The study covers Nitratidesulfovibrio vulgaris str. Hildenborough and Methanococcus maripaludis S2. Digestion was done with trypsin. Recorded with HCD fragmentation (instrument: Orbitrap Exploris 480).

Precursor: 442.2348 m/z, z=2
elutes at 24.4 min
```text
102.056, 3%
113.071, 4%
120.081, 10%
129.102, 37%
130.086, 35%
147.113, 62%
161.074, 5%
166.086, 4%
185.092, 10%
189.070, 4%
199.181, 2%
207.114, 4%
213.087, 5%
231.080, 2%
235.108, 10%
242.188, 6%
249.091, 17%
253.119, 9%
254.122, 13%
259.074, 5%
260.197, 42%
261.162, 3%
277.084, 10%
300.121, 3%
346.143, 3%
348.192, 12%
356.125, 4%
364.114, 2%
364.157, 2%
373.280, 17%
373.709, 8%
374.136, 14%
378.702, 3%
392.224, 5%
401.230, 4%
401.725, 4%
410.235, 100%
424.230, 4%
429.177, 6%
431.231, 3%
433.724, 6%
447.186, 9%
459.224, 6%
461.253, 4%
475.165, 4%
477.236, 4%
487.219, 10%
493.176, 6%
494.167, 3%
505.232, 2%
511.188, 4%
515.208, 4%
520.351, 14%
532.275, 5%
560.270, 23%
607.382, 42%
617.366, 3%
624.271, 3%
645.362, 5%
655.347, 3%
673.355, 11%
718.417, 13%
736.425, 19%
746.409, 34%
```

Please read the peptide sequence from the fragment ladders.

The precursor appears at m/z 442.2348 with charge 2+; its neutral mass is 882.455 Da.

Beginning at water plus a proton (19.018), read the y ions from the C-terminus:
y1 147.113: +128.095 = K
y2 260.197: +113.084 = L/I
y3 373.280: +113.083 = L/I
y4 520.351: +147.071 = F
y5 607.382: +87.031 = S
y6 736.425: +129.043 = E
The last y ion falls 147.04 short of MH+, which corresponds to M(+15.99)

Series: b; read from: N-terminus; start: a proton (1.007):
b2 277.084: +276.077 = a mass that would fit E + M(+15.99)
b3 364.114: +87.030 = S
b4 511.188: +147.074 = F
b5 624.271: +113.083 = L/I
End of the b ladder to MH+ - H2O: 241.18 = a mass that would fit K + L/I

Spectrum assigned to M(ox)ESFLLK (calc. 882.452 Da). These steps cannot tell L from I.

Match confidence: 99%
Fragment ions: 102.06: Imm-E; 120.08: Imm-F; 129.10: y1-H2O; 130.09: y1-NH3; 147.11: y1; 207.11: internal SF-CO; 213.09: b2-CH4SO; 235.11: internal SF; 242.19: y2-H2O; 249.09: a2; 259.07: b2-H2O; 260.20: y2; 261.16: internal FL; 277.08: b2; 300.12: b3-CH4SO; 348.19: internal SFL; 364.11: b3; 373.28: y3; 410.24: p-CH4SO 2+; 433.72: p-NH3 2+; 447.19: b4-CH4SO; 477.24: internal ESFL; 493.18: b4-H2O; 511.19: b4; 520.35: y4; 560.27: b5-CH4SO; 607.38: y5; 624.27: b5; 673.36: b6-CH4SO; 718.42: y6-H2O; 736.43: y6